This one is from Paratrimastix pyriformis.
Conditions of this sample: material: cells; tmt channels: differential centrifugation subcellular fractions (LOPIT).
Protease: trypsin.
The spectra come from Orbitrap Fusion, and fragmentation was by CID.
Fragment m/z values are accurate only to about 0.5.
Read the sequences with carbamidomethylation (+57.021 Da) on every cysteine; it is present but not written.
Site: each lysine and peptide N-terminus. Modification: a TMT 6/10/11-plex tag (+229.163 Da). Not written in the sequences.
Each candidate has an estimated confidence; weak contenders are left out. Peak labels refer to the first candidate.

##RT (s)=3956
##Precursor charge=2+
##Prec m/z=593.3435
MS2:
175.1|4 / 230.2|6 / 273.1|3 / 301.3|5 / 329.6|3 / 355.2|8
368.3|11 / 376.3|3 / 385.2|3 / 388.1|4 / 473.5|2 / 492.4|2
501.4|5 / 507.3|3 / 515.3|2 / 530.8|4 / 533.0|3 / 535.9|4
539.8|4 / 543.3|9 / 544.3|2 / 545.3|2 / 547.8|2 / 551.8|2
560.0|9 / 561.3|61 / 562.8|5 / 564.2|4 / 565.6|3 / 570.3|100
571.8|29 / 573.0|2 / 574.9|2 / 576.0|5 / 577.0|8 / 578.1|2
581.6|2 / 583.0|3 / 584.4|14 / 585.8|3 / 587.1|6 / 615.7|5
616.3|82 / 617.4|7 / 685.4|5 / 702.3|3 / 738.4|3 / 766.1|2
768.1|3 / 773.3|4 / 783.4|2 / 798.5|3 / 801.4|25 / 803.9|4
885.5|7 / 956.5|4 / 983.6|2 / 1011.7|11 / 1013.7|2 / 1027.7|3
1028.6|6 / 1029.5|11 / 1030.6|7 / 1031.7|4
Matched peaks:
  175.1 y1 +R
  385.2 y3 +PL
  570.3 y5 +GQ
  685.4 y6 +N(+0.98)
  798.5 y7 +L
  885.5 y8 +S
  301.3 b1 +A
  501.4 b3 +SL
  616.3 b4 +N(+0.98)
  801.4 b6 +GQ
  1011.7 b8 +PL
  368.3 y3-NH3
  783.4 b6-H2O
  983.6 a8
  584.4 precursor-H2O++
  617.4 b4 13C
Candidate sequences:
#1 ASLN(+0.98)GQPLR [99%]
Mass error: +0.7 ppm
Matched intensity: 51%
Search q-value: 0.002
From protein: Uncharacterized protein (PAPYR_12269, A0ABQ8U244)
Protein's organism: Paratrimastix pyriformis
Precursor neutral mass: 1184.672 Da